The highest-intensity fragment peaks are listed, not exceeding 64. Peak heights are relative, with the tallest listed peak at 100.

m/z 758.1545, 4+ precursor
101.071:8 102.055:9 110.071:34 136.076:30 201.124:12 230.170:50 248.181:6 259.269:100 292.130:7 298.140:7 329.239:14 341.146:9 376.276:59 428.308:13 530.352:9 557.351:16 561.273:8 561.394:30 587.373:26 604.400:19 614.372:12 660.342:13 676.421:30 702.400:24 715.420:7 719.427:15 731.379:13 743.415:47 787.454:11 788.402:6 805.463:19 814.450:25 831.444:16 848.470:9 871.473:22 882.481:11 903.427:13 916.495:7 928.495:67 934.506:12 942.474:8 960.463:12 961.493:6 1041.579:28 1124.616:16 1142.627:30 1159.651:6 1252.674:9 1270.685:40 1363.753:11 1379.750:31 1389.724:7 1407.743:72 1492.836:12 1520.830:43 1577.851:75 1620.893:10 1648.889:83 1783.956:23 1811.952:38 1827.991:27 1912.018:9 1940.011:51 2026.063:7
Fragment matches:
immonium E	102.055
immonium H	110.071
immonium Y	136.076
a2	201.124
cleaved tag	230.170
b3-H2O	298.140
y1	376.276
y21 3+	934.506
Match: DLSLAYSPGVAEPC(+57.02)K(+229.16)DIHEDINK(+229.16), probability 0.50

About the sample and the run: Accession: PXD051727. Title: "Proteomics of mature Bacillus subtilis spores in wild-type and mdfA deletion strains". Sample: Bacillus subtilis PY79. Conditions of this sample: strain: PY79; material: mature spores; extract: high pH reversed-phase peptide fraction; fraction: 2. Proteolysis: trypsin. The mass spectrometer was Orbitrap Fusion.